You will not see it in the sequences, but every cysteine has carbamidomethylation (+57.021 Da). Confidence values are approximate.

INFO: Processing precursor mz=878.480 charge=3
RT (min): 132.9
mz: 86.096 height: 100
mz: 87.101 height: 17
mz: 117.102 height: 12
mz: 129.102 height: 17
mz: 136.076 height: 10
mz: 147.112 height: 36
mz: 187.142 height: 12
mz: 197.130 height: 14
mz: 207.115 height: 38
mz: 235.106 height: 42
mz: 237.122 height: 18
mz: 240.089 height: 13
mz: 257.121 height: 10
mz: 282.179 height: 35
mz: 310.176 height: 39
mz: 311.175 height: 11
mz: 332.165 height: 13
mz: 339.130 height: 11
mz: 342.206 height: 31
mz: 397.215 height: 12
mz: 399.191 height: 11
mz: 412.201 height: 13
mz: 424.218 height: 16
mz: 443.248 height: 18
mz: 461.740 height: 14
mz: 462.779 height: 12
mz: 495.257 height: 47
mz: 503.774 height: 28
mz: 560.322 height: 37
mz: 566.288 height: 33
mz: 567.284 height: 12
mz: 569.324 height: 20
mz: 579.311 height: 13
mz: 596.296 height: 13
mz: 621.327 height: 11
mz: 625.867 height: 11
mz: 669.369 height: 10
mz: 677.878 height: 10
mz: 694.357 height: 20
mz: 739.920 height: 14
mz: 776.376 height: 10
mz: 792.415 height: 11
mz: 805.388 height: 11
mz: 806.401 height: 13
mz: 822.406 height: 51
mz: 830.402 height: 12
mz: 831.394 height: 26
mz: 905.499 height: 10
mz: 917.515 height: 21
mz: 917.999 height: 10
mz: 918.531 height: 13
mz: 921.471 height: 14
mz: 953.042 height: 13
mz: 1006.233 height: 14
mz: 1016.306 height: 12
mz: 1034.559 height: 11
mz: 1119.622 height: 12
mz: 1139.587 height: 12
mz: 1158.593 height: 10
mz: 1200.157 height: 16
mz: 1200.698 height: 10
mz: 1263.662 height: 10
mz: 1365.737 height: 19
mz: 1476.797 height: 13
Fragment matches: 86.096: Imm-L/I | 87.101: Imm-L/I+i | 129.102: y1-H2O | 136.076: Imm-Y | 147.112: y1 | 207.115: a2 | 235.106: b2 | 257.121: internal-QQ | 282.179: internal-PLA | 310.176: y2 | 424.218: y3 | 443.248: internal-TILD | 495.257: y4 | 566.288: y5 | 805.388: y7-NH3 | 822.406: y7 | 830.402: b8 | 921.471: y8 | 1034.559: y9 | 1200.157: y22²⁺ | 1476.797: y13
Possible peptides:
#1 AYPLADAQLTITILDLVQQAANYK 0.99
Elemental formula: C120H193N29O37
Intensity explained: 48%
Backbone bonds with an ion: 11 of 23
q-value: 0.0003

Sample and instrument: The biological material was derived from Morus alba. The sample: material: suspension culture cells; extract: total protein, phenol extraction, tryptic digest; treatment: control (unelicited); time: 72 h. The protease used was trypsin. Precursors were fragmented using CID; instrument: 6550 iFunnel Q-TOF LC/MS.